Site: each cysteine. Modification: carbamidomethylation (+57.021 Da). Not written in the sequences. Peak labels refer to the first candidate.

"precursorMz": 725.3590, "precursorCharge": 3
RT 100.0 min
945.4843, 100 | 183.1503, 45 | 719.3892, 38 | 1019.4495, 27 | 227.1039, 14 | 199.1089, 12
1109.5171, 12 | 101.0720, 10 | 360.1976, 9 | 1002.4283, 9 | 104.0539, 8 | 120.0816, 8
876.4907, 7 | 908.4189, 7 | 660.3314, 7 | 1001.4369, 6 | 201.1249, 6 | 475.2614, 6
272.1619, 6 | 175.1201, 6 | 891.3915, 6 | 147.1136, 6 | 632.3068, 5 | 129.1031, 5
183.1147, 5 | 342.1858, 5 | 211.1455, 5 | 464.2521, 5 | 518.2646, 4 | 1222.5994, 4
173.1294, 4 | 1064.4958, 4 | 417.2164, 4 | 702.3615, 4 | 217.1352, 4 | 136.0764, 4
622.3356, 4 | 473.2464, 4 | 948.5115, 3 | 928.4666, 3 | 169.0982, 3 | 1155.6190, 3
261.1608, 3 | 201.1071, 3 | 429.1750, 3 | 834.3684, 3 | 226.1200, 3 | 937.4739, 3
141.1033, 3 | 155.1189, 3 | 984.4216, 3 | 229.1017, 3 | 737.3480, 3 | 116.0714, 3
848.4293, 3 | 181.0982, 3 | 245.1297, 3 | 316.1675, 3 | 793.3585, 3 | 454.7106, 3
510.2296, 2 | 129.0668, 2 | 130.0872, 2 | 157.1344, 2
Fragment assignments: 175.1201 y1 +R, 475.2614 y4 +ATQ, 622.3356 y5 +F, 719.3892 y6 +P, 360.1976 y6^2, 848.4293 y7 +E, 945.4843 y8 +P, 473.2464 y8^2, 1155.6190 y10 +PI, 169.0982 b2 +AP, 417.2164 b4 +TF, 518.2646 b5 +T, 632.3068 b6 +N, 834.3684 b8 +SN[Deamidated], 891.3915 b9 +G, 1019.4495 b10 +Q, 702.3615 y6-NH3, 928.4666 y8-NH3, 1001.4369 b10-H2O, 1002.4283 b10-NH3, 141.1033 a2, 181.0982 int. PT-H2O, 183.1503 int. PI-CO, 199.1089 int. PT, 211.1455 int. PI, 217.1352 int. PF-CO, 226.1200 int. QP, 227.1039 int. PE, 245.1297 int. PF, 316.1675 int. PFA, 101.0720 imm. Q, 120.0816 imm. F
Best match: APTFTNSN[Deamidated]GQPIPEPFATQR (0.95)
Mass error: +5.1 ppm
Intensity explained: 72%
Source protein: Peroxisomal catalase (CAT1, O13289)
Protein positions: 2-21
Species: Candida albicans
Precursor neutral mass: 2173.055 Da
Order taken from the database: A1-P2, T3-F4, S7-N8, P11-I12, A17-Q19

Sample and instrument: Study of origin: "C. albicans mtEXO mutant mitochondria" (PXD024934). Origin (species): Candida albicans. Experimental condition: material: isolated mitochondria; extract: FASP trypsin digest. Proteolytic enzyme: trypsin. Precursors were fragmented using HCD; instrument: LTQ Orbitrap Elite.